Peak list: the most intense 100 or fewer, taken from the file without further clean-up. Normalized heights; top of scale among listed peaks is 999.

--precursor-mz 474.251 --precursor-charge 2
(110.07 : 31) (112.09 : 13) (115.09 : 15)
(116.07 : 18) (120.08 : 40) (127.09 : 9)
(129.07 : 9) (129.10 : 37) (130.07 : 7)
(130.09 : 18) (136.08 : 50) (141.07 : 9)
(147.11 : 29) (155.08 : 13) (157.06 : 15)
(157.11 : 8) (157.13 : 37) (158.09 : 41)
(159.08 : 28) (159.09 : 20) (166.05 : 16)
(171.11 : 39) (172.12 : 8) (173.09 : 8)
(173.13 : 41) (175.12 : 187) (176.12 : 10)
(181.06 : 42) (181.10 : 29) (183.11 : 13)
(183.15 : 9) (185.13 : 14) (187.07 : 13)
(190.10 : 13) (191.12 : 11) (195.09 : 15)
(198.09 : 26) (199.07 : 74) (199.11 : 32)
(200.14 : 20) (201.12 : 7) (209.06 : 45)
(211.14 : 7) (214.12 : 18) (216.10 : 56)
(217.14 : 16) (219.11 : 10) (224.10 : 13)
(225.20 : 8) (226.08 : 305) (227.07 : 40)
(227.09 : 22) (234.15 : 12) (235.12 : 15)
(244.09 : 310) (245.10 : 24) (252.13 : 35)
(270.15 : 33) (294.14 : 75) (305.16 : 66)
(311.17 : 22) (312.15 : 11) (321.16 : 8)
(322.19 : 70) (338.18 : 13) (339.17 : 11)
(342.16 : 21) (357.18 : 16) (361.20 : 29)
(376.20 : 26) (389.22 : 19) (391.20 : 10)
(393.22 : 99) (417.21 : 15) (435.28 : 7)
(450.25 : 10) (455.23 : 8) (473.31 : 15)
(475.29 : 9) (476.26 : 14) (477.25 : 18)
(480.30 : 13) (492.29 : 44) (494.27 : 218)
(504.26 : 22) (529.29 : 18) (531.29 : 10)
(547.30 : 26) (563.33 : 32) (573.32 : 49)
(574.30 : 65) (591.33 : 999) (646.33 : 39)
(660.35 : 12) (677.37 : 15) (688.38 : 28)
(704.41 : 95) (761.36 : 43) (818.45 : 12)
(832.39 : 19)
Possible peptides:
1. ENLPTAFR (99%)
Modified residues: none; Monoisotopic mass: 946.4872 Da; Share of listed intensity explained: 70%; Cleavages seen: 7 of 7; Protein match: tRNA (cytosine(34)-C(5))-methyltransferase (LOC118277603, A0A9R0DS07); Residues: 91-98; Observed mass: 946.487 Da
Ion assignments: 112.09 immonium R-NH3 | 120.08 immonium F | 155.08 internal TA-H2O | 157.11 y1-H2O | 158.09 y1-NH3 | 171.11 internal PT-CO | 172.12 internal PT-CO 13C | 173.09 internal TA | 175.12 y1 | 176.12 y1 13C | 181.10 internal PT-H2O | 183.15 internal LP-CO | 191.12 internal AF-CO | 199.11 internal PT | 211.14 internal LP | 216.10 a2 | 219.11 internal AF | 226.08 b2-H2O | 227.07 b2-NH3 | 227.09 b2-H2O 13C | 244.09 b2 | 245.10 b2 13C | 252.13 internal PTA-H2O | 270.15 internal PTA | 305.16 y2-NH3 | 322.19 y2 | 339.17 b3-H2O | 357.18 b3 | 376.20 y3-NH3 | 393.22 y3 | 417.21 internal PTAF | 476.26 y4-H2O | 477.25 y4-NH3 | 494.27 y4 | 573.32 y5-H2O | 574.30 y5-NH3 | 591.33 y5 | 704.41 y6 | 818.45 y7

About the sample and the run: Organisms in this study: Spodoptera frugiperda and Trichoplusia ni. Conditions of this sample: strain: Sf21; material: cells; extract: tryptic peptides, high pH reversed-phase prefractionated; method: MaxQuant Andromeda peak list, HCD FTMS. The protease here was trypsin. Peaks come from MaxQuant's processed lists, in which most multiply charged fragments are given as 1+.